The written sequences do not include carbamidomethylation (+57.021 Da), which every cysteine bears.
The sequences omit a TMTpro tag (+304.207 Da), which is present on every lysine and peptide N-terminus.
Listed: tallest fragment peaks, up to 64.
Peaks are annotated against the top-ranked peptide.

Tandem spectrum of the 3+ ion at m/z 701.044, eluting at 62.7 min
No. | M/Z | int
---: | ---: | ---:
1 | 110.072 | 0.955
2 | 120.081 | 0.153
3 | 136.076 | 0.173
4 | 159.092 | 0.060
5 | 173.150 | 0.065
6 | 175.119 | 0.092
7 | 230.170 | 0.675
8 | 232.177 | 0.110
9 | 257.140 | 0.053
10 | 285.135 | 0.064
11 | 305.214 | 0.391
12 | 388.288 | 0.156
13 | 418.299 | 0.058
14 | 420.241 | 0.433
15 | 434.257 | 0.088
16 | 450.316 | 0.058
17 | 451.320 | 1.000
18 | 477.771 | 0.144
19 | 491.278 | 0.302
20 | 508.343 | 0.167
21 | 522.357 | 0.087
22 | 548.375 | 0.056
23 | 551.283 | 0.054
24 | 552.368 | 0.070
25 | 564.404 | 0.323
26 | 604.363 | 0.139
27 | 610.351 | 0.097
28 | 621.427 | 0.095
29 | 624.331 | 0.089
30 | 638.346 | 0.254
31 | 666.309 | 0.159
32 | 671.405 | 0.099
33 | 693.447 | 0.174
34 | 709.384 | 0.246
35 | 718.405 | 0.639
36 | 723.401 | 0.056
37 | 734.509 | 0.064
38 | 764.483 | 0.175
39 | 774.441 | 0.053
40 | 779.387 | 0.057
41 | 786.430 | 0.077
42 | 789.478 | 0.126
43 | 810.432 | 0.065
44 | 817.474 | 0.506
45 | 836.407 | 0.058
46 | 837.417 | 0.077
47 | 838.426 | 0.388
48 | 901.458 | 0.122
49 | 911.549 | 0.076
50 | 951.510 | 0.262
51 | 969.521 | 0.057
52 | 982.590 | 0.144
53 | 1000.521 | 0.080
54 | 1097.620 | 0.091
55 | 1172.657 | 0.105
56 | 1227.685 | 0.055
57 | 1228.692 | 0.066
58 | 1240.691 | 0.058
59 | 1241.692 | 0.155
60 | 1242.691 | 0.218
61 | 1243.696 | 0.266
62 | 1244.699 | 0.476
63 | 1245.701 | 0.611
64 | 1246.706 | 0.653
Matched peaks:
y1 +K	451.320
y2 +G	508.343
y3 +Y	671.405
y4 +D	786.430
y5 +D	901.458
y6 +V	1000.521
b1 +E	434.257
b2 +G	491.278
b3 +L	604.363
b4 +N	718.405
b5 +V	817.474
b6(2+) +H	477.771
a5	789.478
imm H	110.072
imm F	120.081
imm Y	136.076
intact tag	305.214
Possible sequences:
* EGLNVHFVDDYGK: 99%
Mods: only the fixed ones; Formula: C83[13C]14H147N19[15N]4O28; Calculated monoisotopic mass: 2100.1137 Da; Matched intensity: 40%; Bonds covered: 12 of 12; Order not fixed by the main ion series: none

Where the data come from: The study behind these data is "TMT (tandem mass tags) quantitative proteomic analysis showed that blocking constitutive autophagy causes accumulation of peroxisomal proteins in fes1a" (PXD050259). The sample is from Arabidopsis thaliana. Proteolytic enzyme: trypsin. MS/MS on Q Exactive HF, fragmentation by HCD.